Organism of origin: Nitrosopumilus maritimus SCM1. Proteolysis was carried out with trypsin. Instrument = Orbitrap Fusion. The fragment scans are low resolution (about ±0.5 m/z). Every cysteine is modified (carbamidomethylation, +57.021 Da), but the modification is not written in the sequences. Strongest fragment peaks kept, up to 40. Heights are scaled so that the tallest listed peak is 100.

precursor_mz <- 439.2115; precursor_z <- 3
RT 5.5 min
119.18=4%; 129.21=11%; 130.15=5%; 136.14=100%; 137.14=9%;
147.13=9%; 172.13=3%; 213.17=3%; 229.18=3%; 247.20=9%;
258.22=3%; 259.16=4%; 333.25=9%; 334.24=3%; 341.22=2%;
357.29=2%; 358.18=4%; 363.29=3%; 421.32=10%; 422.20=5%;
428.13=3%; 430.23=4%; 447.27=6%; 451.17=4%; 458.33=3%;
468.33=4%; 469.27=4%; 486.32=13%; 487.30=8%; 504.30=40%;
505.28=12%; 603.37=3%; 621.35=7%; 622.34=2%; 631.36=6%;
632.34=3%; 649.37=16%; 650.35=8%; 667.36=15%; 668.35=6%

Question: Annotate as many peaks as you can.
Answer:
147.13,y1
333.25,y3
447.27,y4
504.30,y5
667.36,y6
357.29,b3
486.32,b4
649.37,b5
129.21,y1-H2O
258.22,y2-H2O
259.16,y2-NH3
430.23,y4-NH3
468.33,b4-H2O
469.27,b4-NH3
631.36,b5-H2O
458.33,a4
136.14,Y immonium
505.28,y5 isotope
650.35,b5 isotope
668.35,y6 isotope

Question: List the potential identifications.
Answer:
* KVEEYYGNGEK (confidence 99%)